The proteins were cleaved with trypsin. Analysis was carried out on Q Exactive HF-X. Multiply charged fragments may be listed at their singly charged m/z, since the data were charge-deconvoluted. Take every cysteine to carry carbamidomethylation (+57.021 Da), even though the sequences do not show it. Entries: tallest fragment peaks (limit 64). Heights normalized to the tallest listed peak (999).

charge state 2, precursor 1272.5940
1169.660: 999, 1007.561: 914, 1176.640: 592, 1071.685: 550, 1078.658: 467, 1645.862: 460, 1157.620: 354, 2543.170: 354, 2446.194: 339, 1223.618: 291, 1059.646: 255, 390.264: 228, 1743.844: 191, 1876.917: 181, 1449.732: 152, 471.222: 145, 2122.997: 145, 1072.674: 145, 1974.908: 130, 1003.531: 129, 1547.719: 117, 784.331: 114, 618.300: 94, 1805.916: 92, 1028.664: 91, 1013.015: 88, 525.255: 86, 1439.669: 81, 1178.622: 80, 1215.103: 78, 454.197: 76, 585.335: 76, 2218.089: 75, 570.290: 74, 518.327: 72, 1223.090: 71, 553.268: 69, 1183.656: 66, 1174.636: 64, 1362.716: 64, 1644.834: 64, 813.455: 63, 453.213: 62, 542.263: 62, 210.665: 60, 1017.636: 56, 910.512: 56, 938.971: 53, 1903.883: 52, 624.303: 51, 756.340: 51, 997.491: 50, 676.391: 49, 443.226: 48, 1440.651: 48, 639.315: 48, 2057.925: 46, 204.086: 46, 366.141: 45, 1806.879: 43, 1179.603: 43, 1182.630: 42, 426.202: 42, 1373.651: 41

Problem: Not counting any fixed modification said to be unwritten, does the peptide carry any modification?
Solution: Yep: phosphorylation on S15 and a SILAC label on K26.

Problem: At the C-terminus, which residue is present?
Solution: K (lysine).

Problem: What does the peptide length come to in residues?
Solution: It contains 26 residues.

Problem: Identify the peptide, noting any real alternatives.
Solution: VEGNAVACPVSSAQS[Phospho]PPHSAGAPAAK[Label:2H(4)]
Probability correct: 98%

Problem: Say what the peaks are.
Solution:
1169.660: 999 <?>, 1007.561: 914 <y11>, 1176.640: 592 <?>, 1071.685: 550 <?>, 1078.658: 467 <?>, 1645.862: 460 <y18-H3PO4>, 1157.620: 354 <?>, 2543.170: 354 <?>, 2446.194: 339 <?>, 1223.618: 291 <prec-H3PO4++>, 1059.646: 255 <?>, 390.264: 228 <y4>, 1743.844: 191 <y18>, 1876.917: 181 <y20-H3PO4>, 1449.732: 152 <y16-H3PO4>, 471.222: 145 <b5>, 2122.997: 145 <?>, 1072.674: 145 <?>, 1974.908: 130 <y20>, 1003.531: 129 <?>, 1547.719: 117 <y16>, 784.331: 114 <b8-NH3>, 618.300: 94 <?>, 1805.916: 92 <y19-H3PO4>, 1028.664: 91 <?>, 1013.015: 88 <?>, 525.255: 86 <?>, 1439.669: 81 <b15-H3PO4>, 1178.622: 80 <?>, 1215.103: 78 <?>, 454.197: 76 <b5-NH3>, 585.335: 76 <?>, 2218.089: 75 <y24-H3PO4>, 570.290: 74 <b6>, 518.327: 72 <y6>, 1223.090: 71 <?>, 553.268: 69 <b6-NH3>, 1183.656: 66 <?>, 1174.636: 64 <?>, 1362.716: 64 <y15-H3PO4>, 1644.834: 64 <?>, 813.455: 63 <y9>, 453.213: 62 <b5-H2O>, 542.263: 62 <?>, 210.665: 60 <?>, 1017.636: 56 <?>, 910.512: 56 <y10>, 938.971: 53 <y20-H3PO4++>, 1903.883: 52 <y19>, 624.303: 51 <b7-NH3>, 756.340: 51 <?>, 997.491: 50 <b10>, 676.391: 49 <y8>, 443.226: 48 <a5>, 1440.651: 48 <?>, 639.315: 48 <?>, 2057.925: 46 <?>, 204.086: 46 <?>, 366.141: 45 <?>, 1806.879: 43 <?>, 1179.603: 43 <?>, 1182.630: 42 <?>, 426.202: 42 <?>, 1373.651: 41 <y14>

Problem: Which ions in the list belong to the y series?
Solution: y4, y6, y8, y9, y10, y11, y14, y16, y18, y19 and y20.

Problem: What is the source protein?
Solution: Histone-lysine N-methyltransferase 2C (KMT2C, Q8NEZ4), residues 3744 to 3769.

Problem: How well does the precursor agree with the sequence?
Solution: By calculation the m/z is 1272.5962, which means an error of -1.7 ppm.

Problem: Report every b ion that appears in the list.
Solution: b5, b6 and b10.